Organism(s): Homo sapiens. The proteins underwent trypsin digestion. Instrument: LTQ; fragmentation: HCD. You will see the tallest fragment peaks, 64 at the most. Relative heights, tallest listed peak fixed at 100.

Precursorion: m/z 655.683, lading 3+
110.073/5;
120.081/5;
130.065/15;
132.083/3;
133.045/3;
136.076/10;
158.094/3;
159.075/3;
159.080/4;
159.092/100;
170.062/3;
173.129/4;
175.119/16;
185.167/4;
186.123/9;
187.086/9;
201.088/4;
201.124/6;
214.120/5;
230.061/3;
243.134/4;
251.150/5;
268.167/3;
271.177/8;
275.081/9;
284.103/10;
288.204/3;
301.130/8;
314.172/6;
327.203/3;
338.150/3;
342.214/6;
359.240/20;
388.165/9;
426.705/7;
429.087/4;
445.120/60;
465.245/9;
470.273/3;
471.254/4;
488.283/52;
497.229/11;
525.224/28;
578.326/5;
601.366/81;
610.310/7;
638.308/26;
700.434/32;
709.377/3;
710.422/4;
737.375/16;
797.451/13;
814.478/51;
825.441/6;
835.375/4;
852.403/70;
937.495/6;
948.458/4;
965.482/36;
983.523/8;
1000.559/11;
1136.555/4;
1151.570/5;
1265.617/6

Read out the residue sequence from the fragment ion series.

The precursor, m/z 655.683 with charge state 3+, has neutral mass 1964.027 Da.

y ions: C-terminus first, starting mass water plus a proton (19.018):
y1 175.119: +156.101 = R
y2 288.204: +113.085 = L/I
y3 359.240: +71.036 = A
y4 488.283: +129.043 = E
y5 601.366: +113.083 = L/I
y6 700.434: +99.068 = V
y7 814.478: +114.044 = N
y8 1000.559: +186.081 = W
From the last y ion up to MH+: 964.48 = a stretch of undetermined residues

b fragments, read from the N-terminus, starting with one proton (1.007):
b2 275.081: +274.074 = possibly C(+57.02) + N
b3 388.165: +113.084 = L/I
b4 525.224: +137.059 = H
b5 638.308: +113.084 = L/I
b6 737.375: +99.067 = V
b7 852.403: +115.028 = D
b8 965.482: +113.079 = L/I
b9 1151.570: +186.088 = W
b10 1265.617: +114.047 = N

These singly charged ions give only part of the sequence: (274.074 Da)LHLVDLWNVLEALR. I and L are not distinguished.

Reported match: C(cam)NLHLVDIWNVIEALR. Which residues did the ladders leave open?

274.074: C(cam)N, 274.074 by calculation
The peptide's calculated mass is 1964.030 Da.

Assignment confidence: 99%
Interpreted peaks:
110.073	immonium H
133.045	a1
158.094	y1-NH3
159.092	immonium W
175.119	y1
186.123	internal-NV-CO
201.088	internal-EA
214.120	internal-NV
243.134	internal-IE
251.150	internal-LH
271.177	y2-NH3
275.081	b2
288.204	y2
301.130	internal-WN
314.172	internal-IEA
327.203	internal-NVI
342.214	y3-NH3
359.240	y3
388.165	b3
426.705	b7²⁺
465.245	internal-HLVD
470.273	y4-H2O
471.254	y4-NH3
488.283	y4
497.229	a4
525.224	b4
601.366	y5
610.310	a5
638.308	b5
700.434	y6
709.377	a6
737.375	b6
797.451	y7-NH3
814.478	y7
835.375	b7-NH3
852.403	b7
937.495	a8
948.458	b8-NH3
965.482	b8
983.523	y8-NH3
1000.559	y8
1151.570	b9
1265.617	b10